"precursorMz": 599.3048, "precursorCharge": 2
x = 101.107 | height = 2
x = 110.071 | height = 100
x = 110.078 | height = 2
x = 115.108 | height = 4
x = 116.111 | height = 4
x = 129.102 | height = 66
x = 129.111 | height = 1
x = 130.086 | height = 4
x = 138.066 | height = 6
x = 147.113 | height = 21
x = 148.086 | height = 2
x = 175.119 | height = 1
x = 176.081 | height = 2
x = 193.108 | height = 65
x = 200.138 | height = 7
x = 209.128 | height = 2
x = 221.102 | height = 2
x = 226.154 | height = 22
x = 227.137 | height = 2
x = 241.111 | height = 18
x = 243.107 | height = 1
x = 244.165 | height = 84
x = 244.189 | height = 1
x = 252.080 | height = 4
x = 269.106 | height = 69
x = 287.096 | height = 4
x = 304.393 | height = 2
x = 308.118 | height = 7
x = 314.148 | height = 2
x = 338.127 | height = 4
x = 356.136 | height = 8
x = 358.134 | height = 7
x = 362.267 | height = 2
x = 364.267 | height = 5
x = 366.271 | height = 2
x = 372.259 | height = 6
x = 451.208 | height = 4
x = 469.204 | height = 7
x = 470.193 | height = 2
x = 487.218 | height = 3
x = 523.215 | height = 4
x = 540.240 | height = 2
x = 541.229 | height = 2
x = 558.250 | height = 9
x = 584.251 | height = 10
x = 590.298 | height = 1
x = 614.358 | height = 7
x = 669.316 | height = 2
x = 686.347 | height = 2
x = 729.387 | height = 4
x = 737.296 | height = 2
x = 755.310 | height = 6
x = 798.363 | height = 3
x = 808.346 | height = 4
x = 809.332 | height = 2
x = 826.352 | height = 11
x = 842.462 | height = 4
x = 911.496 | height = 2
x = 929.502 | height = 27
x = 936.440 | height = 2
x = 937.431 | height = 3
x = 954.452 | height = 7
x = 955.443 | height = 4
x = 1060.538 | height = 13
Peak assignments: 147.113 (y1), 244.165 (y2), 372.259 (y3), 614.358 (y6), 729.387 (y7), 842.462 (y8), 929.502 (y9), 1060.538 (y10), 269.106 (b2), 356.136 (b3), 584.251 (b5), 755.310 (b7), 826.352 (b8), 954.452 (b9), 129.102 (y1-H2O), 130.086 (y1-NH3), 226.154 (y2-H2O), 227.137 (y2-NH3), 911.496 (y9-H2O), 338.127 (b3-H2O), 451.208 (b4-H2O), 737.296 (b7-H2O), 808.346 (b8-H2O), 809.332 (b8-NH3), 936.440 (b9-H2O), 937.431 (b9-NH3), 469.204 (b9-NH3 2+), 241.111 (a2), 590.298 (p-H2O 2+), 200.138 (int(AK)), 243.107 (int(GNA)), 287.096 (int(DGN)), 358.134 (int(DGNA)), 101.107 (imm(K)), 110.071 (imm(H))
Best match: HMSIDGNAKPK (secure, 99%)
PTMs: none; Chemical formula: C50H84N16O16S; Bonds covered: 9 of 10; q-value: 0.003

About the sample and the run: The sample analysed here came from Prorocentrum donghaiense. Metaproteomic comparison of field-collected cells of the bloom-forming marine dinoflagellate Prorocentrum donghaiense at non-bloom, mid-bloom and late-bloom stages, asking how high biomass growth is sustained under low CO2 and inorganic nutrients. The deposited runs appear to be high-pH fractions of peptide samples. Protein cleavage by trypsin. Acquisition details: instrument Q Exactive HF, fragmentation HCD.